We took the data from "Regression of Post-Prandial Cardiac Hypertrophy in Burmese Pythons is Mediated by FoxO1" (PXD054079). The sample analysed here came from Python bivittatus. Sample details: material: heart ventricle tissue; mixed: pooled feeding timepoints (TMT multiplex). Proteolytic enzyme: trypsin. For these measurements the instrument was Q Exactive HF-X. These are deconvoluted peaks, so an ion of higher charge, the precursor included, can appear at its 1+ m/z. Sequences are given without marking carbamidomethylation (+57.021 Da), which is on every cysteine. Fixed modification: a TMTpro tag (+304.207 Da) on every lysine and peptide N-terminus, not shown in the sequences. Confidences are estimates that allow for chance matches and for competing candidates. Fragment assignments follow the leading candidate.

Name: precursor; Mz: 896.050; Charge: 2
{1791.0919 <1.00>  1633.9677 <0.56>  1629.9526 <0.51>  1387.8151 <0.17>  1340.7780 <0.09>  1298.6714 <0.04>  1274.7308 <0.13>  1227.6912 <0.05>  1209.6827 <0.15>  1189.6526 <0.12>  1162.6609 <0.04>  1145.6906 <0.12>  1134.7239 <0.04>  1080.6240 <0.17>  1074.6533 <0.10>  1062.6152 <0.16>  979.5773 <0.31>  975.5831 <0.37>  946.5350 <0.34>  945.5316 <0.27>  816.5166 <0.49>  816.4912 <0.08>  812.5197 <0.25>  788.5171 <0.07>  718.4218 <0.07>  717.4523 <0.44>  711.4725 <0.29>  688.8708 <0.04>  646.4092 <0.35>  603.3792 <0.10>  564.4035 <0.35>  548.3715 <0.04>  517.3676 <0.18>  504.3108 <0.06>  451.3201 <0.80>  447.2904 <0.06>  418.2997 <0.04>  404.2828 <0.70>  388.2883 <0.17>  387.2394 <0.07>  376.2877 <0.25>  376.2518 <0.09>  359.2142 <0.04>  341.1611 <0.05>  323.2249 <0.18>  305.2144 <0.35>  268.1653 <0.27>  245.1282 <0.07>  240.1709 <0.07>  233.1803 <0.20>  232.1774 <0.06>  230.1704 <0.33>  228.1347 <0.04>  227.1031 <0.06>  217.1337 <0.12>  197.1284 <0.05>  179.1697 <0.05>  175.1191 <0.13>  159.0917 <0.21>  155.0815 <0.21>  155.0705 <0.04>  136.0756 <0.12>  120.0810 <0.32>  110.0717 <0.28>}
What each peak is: 451.3201 is y1 +K; 564.4035 is y2 +I; 711.4725 is y3 +F; 812.5197 is y4 +T; 975.5831 is y5 +Y; 1074.6533 is y6 +V; 1145.6906 is y7 +A; 1274.7308 is y8 +E; 1387.8151 is y9 +I; 404.2828 is b1 +V; 517.3676 is b2 +I; 646.4092 is b3 +E; 717.4523 is b4 +A; 816.5166 is b5 +V; 979.5773 is b6 +Y; 1080.6240 is b7 +T; 1227.6912 is b8 +F; 1340.7780 is b9 +I; 1062.6152 is b7-H2O; 1209.6827 is b8-H2O; 376.2877 is a1; 788.5171 is a5; 1791.0919 is precursor; 120.0810 is imm F; 136.0756 is imm Y; 305.2144 is whole tag
Peptide candidates:
  VIEAVYTFIK (almost certain)
Modifications: only the fixed ones
Formula: C74[13C]14H141N13[15N]4O21
Calculated monoisotopic mass: 1790.0839 Da
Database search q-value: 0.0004
Protein match: Endonuclease domain-containing 1 protein (ENDOD1, A0A9F2R5K4)
Neutral mass: 1790.085 Da
Order taken from the database: none